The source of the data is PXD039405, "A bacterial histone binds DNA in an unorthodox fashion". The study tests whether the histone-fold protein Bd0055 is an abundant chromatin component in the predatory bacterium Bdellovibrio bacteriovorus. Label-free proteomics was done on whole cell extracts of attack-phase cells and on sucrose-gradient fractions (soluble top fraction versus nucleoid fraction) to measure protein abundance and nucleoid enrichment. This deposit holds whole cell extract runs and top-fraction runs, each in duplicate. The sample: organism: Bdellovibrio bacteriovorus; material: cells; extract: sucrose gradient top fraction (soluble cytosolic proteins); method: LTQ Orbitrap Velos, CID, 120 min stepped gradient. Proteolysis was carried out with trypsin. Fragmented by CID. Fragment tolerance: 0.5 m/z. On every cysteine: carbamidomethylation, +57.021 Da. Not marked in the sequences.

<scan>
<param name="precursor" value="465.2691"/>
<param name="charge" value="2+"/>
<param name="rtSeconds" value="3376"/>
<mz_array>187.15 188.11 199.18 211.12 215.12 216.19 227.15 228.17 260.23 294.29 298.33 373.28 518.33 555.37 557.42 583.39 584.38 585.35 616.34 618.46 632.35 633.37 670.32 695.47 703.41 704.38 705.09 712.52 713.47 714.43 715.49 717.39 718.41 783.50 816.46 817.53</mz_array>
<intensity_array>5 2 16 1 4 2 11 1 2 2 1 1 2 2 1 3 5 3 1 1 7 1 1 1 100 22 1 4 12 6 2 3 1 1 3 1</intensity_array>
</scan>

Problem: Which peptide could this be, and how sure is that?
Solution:
1) LIANEELK | very strong

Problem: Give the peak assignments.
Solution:
632.35  y5
703.41  y6
816.46  y7
227.15  b2
199.18  a2
633.37  y5 13C
704.38  y6 13C
817.53  y7 13C

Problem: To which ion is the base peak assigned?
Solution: At m/z 703.41: y6, corresponding to the last 6 residues (ANEELK), charge 1+.

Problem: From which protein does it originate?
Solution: Serine protein kinase (B9G79_17180, A0A1Z3NCL3, Bdellovibrio bacteriovorus), residues 501 to 508.

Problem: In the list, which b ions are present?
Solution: b2.

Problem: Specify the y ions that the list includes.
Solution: y5, y6 and y7.